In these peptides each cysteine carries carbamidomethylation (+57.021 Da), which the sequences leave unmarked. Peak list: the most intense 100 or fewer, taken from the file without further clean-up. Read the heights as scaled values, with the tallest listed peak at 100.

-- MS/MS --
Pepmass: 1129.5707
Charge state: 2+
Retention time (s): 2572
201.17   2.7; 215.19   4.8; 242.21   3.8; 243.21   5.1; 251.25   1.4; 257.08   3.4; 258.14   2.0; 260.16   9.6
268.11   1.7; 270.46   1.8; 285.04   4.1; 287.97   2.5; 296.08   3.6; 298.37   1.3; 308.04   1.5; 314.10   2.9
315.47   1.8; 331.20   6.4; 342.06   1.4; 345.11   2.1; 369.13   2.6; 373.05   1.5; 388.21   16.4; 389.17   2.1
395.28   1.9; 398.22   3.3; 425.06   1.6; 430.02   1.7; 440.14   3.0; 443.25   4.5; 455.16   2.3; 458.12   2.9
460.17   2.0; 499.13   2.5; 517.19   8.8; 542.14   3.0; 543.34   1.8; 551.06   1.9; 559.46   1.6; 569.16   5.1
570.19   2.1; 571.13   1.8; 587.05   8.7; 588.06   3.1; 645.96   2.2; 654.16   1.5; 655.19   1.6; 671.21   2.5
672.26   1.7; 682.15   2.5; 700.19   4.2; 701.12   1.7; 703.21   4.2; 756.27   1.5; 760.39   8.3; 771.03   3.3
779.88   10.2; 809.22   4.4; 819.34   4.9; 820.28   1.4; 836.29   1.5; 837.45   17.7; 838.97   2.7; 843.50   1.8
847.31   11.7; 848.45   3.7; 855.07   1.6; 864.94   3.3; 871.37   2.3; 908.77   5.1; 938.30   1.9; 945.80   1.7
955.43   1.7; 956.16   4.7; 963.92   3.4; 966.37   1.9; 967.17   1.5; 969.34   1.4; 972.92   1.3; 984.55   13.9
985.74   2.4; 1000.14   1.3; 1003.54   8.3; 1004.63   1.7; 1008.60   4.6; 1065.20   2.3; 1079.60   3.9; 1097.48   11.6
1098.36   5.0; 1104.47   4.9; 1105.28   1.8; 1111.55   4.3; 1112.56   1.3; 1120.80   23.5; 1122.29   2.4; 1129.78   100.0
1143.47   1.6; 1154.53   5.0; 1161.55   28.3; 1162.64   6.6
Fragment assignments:
a2: 215.19
y2-H2O: 242.21
y2: 260.16
b3-H2O: 296.08
b3: 314.10
y3: 331.20
y4: 388.21
y4+i: 389.17
b4-H2O: 425.06
b4: 443.25
y5: 517.19
b6-H2O: 569.16
b6-H2O+i: 570.19
b6: 587.05
b6+i: 588.06
b7: 700.19
b7+i: 701.12
y7: 703.21
y8: 760.39
y16(2+): 779.88
b8-H2O: 819.34
b8-H2O+i: 820.28
b8: 837.45
y9: 847.31
y9+i: 848.45
y18(2+): 864.94
y19(2+): 908.77
b9-H2O: 966.37
y20(2+): 972.92
b9: 984.55
b9+i: 985.74
y11: 1003.54
y11+i: 1004.63
y21(2+): 1008.60
y22(2+): 1065.20
b10-H2O: 1079.60
b10: 1097.48
b10+i: 1098.36
y12: 1104.47
y12+i: 1105.28
precursor-H2O(2+): 1120.80
y13-H2O: 1143.47
b11: 1154.53
y13: 1161.55
y13+i: 1162.64
Assignment: ELAESGIHFIGTGVSGGEEGALK
Confidence: very strong
PTMs: none
Chemical formula: C98H156N26O35
Mass error: +1.9 ppm
Cleavages seen: 19 of 22
Taxon: Bacillus subtilis

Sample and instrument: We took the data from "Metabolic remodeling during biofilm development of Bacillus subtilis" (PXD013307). Material from Bacillus subtilis subsp. subtilis NCIB 3610 = ATCC 6051 = DSM 10 was analysed. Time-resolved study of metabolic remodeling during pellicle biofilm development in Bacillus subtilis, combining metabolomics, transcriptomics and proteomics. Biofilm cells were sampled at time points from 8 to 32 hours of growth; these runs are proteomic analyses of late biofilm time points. Sample details: strain: NCIB 3610; material: pellicle biofilm cells; time: 32 h. Proteolysis was carried out with trypsin. Dissociation method: HCD. Fragments were measured at unit resolution, so match them within 0.5 m/z.